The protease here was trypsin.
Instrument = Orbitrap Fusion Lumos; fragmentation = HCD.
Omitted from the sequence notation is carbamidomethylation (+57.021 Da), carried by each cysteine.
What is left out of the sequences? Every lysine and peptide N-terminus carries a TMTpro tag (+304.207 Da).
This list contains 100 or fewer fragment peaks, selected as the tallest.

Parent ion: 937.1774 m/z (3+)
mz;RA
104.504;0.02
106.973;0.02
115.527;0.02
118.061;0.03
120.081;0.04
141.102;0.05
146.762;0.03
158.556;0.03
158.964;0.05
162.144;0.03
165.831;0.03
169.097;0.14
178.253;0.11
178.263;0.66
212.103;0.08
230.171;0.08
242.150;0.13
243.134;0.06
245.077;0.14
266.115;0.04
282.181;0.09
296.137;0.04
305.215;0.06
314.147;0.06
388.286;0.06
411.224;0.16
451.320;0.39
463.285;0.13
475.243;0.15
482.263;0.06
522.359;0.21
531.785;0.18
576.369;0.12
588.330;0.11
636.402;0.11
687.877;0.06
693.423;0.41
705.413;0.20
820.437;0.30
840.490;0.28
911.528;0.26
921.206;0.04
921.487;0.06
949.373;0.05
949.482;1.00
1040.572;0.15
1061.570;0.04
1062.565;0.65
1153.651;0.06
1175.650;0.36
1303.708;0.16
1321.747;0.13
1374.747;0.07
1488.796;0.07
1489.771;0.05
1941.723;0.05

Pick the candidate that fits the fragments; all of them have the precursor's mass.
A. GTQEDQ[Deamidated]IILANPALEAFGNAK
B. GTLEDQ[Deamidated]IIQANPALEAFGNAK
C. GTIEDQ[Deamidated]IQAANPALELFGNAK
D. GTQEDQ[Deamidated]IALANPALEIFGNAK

Which one? B, GTLEDQ[Deamidated]IIQANPALEAFGNAK. Matched b and y ion counts: 13 for A, 19 for B, 11 for C and 6 for D.

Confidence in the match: 0.99
Assigned peaks:
| m/z | ion |
|---|---|
| 949.482 | b6 |
| 1062.565 | b7 |
| 693.423 | y4 |
| 451.320 | y1 |
| 1175.650 | b8 |
| 820.437 | b5 |
| 840.490 | y5 |
| 911.528 | y6 |
| 522.359 | y2 |
| 705.413 | b4 |
| 411.224 | internal PALE |
| 1303.708 | b9 |
| 1040.572 | y7 |
| 169.097 | internal PA |
| 245.077 | internal ED |
| 463.285 | b2 |
| 1321.747 | y10 |
| 242.150 | internal IQ |
| 576.369 | b3 |
| 636.402 | y3 |
| 282.181 | internal PAL |
| 212.103 | internal NP |
| 1488.796 | b11 |
| 1374.747 | b10 |
| 243.134 | internal LE |
| 482.263 | internal PALEA |
| 314.147 | internal QAN |
| 305.215 | tag ion |
| 921.487 | a6 |
| 1153.651 | y8 |
| 141.102 | internal PA-CO |
| 120.081 | imm F |